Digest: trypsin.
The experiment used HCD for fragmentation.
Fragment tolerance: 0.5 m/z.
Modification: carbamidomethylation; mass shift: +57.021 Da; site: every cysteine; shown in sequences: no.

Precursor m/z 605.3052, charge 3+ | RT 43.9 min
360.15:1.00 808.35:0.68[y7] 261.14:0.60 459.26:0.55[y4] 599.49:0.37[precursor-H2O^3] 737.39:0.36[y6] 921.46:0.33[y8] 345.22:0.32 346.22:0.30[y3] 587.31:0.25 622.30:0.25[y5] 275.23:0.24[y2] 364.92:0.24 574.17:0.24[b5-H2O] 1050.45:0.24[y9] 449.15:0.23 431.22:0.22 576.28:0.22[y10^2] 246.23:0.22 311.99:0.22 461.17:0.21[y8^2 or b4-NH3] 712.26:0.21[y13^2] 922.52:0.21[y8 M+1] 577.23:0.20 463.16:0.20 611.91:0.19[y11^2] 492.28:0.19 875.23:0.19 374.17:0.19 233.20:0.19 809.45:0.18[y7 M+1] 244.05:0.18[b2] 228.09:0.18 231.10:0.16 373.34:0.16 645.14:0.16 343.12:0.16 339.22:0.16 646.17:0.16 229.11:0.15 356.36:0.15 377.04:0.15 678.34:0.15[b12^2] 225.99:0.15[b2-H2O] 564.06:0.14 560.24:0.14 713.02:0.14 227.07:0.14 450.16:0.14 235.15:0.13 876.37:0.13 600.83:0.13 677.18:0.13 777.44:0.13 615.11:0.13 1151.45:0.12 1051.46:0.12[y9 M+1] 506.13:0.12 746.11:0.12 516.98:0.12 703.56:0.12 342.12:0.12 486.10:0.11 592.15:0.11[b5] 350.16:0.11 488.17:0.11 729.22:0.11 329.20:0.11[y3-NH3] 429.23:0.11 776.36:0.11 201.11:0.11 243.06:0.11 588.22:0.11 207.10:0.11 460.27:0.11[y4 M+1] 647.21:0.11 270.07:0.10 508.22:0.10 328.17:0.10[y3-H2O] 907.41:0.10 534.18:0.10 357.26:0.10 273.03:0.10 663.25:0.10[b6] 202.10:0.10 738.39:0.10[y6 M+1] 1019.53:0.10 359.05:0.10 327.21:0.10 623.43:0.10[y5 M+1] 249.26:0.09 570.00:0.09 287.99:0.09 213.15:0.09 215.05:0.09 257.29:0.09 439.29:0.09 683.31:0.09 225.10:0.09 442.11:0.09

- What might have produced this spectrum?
  QDFSNATELADYLAKK
ID confidence: 99%

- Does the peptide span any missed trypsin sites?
  1 skipped, after K15.

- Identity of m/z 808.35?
  mz=808.35; ion=y7; description=the last 7 residues (ADYLAKK), charge 1+

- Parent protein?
  Argininosuccinate lyase (argH, O34858), residues 362 to 377.